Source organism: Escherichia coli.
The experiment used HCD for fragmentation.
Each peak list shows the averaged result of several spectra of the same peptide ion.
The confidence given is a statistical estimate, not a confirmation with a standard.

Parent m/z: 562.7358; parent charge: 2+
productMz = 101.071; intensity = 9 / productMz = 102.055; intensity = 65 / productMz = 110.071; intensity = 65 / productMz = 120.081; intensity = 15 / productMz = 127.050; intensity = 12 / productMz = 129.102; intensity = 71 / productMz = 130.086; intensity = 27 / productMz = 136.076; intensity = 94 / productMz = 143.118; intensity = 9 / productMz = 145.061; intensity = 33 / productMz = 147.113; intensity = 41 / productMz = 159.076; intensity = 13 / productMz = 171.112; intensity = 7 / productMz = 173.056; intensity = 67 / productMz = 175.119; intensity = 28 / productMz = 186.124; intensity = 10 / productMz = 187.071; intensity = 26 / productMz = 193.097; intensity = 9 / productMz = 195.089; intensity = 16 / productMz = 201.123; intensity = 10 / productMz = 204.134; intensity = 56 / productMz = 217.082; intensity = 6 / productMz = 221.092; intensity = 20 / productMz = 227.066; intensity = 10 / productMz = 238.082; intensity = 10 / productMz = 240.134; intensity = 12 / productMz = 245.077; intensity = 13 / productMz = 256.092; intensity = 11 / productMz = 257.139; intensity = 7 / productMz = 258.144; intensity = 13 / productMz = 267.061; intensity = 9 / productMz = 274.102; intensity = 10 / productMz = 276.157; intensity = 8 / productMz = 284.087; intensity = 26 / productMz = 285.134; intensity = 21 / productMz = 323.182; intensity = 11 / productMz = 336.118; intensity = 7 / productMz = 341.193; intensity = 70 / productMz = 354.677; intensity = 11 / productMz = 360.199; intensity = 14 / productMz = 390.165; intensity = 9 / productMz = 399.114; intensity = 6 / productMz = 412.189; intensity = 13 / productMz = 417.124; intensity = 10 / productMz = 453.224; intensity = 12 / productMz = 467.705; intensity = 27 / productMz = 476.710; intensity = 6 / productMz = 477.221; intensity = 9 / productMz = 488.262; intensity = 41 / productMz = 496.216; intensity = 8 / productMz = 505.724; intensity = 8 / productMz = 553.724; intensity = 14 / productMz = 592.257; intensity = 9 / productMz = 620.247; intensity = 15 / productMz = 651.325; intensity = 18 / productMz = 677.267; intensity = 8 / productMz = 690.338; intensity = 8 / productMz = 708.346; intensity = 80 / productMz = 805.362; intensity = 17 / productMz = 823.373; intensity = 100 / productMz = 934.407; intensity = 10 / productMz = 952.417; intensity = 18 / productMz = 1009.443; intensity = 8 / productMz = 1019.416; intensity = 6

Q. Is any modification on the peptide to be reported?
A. No, none to report.

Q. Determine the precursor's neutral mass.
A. Subtract 1.00728 from the m/z and multiply the result by 2: 1123.457 Da.

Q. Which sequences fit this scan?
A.
#1 DGEDGYFHGK, probability 99%

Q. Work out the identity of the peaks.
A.
- imm(E), 102.055
- imm(H), 110.071
- imm(F), 120.081
- y1-H2O, 129.102
- y1-NH3, 130.086
- imm(Y), 136.076
- a2, 145.061
- y1, 147.113
- internal-GE-CO, 159.076
- b2, 173.056
- y2-H2O, 186.124
- internal-GE, 187.071
- internal-GY-CO, 193.097
- internal-HG, 195.089
- y2, 204.134
- internal-ED-CO, 217.082
- internal-GY, 221.092
- internal-ED-H2O, 227.066
- internal-ED, 245.077
- internal-FH-CO, 257.139
- a3, 274.102
- b3-H2O, 284.087
- internal-FH, 285.134
- y3-H2O, 323.182
- internal-DGY, 336.118
- y3, 341.193
- y6^2+, 354.677
- b4-H2O, 399.114
- y7^2+, 412.189
- b4, 417.124
- y8-H2O^2+, 467.705
- y8^2+, 476.710
- y4, 488.262
- y9-H2O^2+, 496.216
- p-H2O^2+, 553.724
- y5, 651.325
- y6, 708.346
- y7-H2O, 805.362
- y7, 823.373
- y8-H2O, 934.407
- y8, 952.417
- y9, 1009.443